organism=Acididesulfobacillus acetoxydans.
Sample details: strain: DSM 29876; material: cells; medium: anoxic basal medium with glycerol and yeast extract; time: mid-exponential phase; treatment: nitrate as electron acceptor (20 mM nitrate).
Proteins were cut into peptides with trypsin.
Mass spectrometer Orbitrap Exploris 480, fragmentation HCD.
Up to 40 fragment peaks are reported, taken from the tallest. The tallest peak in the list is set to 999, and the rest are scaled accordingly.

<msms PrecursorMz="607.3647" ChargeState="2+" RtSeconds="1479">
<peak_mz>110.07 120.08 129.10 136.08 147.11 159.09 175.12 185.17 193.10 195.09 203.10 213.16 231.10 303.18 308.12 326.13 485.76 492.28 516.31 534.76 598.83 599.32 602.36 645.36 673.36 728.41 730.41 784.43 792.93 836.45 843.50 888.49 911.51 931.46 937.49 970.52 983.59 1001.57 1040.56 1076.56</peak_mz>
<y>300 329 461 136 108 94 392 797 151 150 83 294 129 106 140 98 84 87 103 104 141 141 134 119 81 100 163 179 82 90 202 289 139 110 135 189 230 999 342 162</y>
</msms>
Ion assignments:
m/z 147.11: y1
m/z 602.36: y5
m/z 730.41: y6
m/z 843.50: y7
m/z 1001.57: y9
m/z 213.16: b2
m/z 129.10: y1-18
m/z 492.28: y9-18^2+
m/z 937.49: b9-17
m/z 185.17: a2
Best candidate: LVGTIQNDILK
Assignment confidence: confident, 99%
Precursor mass error: +5.8 ppm; Share of listed intensity explained: 41%; Backbone bonds with an ion: 5 of 10; Protein: Methylmalonyl-CoA mutase (DEACI_2477, A0A8S0W3L3); Location: 188-198; Observed mass: 1212.715 Da; Order not fixed by the main ion series: L1-V2, G3-T4, N7-L10
Looks chimeric with: HGMPLFLDGAR [z=2] - y1 175.12, b2 195.09, y3 303.18, b3 326.13, y8 888.49, y10 1076.56